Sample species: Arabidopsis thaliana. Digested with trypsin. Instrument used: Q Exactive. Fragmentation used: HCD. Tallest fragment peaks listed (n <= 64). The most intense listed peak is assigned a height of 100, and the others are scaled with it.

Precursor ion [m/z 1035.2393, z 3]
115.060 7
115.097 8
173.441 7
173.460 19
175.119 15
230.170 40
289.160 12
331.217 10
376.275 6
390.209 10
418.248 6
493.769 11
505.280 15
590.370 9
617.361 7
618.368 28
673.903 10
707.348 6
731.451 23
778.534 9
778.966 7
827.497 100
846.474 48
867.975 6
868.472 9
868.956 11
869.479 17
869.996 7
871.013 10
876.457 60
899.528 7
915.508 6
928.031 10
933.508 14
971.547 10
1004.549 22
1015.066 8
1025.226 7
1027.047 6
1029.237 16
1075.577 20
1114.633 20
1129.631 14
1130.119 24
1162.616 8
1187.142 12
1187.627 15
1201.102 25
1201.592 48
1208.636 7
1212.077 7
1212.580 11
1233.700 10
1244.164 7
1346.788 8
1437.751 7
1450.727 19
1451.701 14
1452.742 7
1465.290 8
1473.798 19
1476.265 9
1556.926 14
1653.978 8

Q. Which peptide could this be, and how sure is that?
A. [TMT6plex]-TSSLIDSAASSGGSPPILK[TMT6plex]PLFESQR (confidence 99%)

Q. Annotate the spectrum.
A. y12^2 (827.497), y7 (876.457), b6 (846.474), intact tag (230.170), b4 (618.368), b5 (731.451), b8 (1004.549), b19^2 (1114.633), b9 (1075.577), b14 (1450.727), precursor-H2O^3 (1029.237), y1 (175.119), b3 (505.280), b7 (933.508), y20^2 (1129.631), y11 (1556.926), y21^2 (1187.142), y9^2 (673.903), y16^2 (971.547), b1 (331.217), y8 (1233.700), y15^2 (928.031), y3 (390.209), y13^2 (871.013), int. PPILK[TMT6plex] (778.534), a4 (590.370), b25^2 (1465.290), y17^2 (1015.066), y12 (1653.978), y9 (1346.788), b10 (1162.616), y8^2 (617.361), y14^2 (899.528), y11^2 (778.966), b2 (418.248), b7-H2O (915.508)

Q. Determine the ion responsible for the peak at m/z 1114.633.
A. At m/z 1114.633 the ion is b19^2, which denotes the first 19 residues (TSSLIDSAASSGGSPPILK), charge 2+.